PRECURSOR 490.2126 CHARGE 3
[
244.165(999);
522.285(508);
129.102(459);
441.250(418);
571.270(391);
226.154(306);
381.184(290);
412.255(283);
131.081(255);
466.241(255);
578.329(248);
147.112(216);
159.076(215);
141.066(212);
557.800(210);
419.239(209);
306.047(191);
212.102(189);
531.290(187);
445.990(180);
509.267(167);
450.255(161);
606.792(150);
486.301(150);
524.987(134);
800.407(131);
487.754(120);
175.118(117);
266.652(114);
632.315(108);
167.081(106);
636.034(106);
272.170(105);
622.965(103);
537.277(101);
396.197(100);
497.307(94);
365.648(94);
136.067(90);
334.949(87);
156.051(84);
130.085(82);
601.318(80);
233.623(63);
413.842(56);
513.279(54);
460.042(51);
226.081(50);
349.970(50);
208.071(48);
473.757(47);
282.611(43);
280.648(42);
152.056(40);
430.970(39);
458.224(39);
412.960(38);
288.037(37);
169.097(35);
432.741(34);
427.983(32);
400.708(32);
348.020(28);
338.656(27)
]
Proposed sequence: ASAPERT[Phospho]PS[Phospho]PAPK (0.99)
Modifications: phosphorylation on T7 and phosphorylation on S9 | Elemental formula: C56H95N17O25P2 | Calculated monoisotopic mass: 1467.6160 Da | Backbone bonds with an ion: 6 of 12 | Order taken from the database: A1-S2, P4-T7, P8-S9, P10-A11
Peak annotations: y_1-H2O+ = 129.102, y_1-NH3+ = 130.085, a_2+ = 131.081, b_2-H2O+ = 141.066, y_1+ = 147.112, b_2+ = 159.076, b_3-H2O+ = 212.102, y_2-H2O+ = 226.154, y_2+ = 244.165, y_6++ = 338.656, y_4+ = 412.255, y_10+++ = 413.842, y_8-H3PO4++ = 458.224, y_10-H3PO4++ = 571.270, y_6-H3PO4+ = 578.329, y_11-H3PO4++ = 606.792

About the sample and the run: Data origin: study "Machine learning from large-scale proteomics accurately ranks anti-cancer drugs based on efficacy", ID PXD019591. This sample is of Homo sapiens origin. Sample details: material: cancer cell line. Enzyme used for proteolysis: trypsin. The instrument was Q Exactive Plus.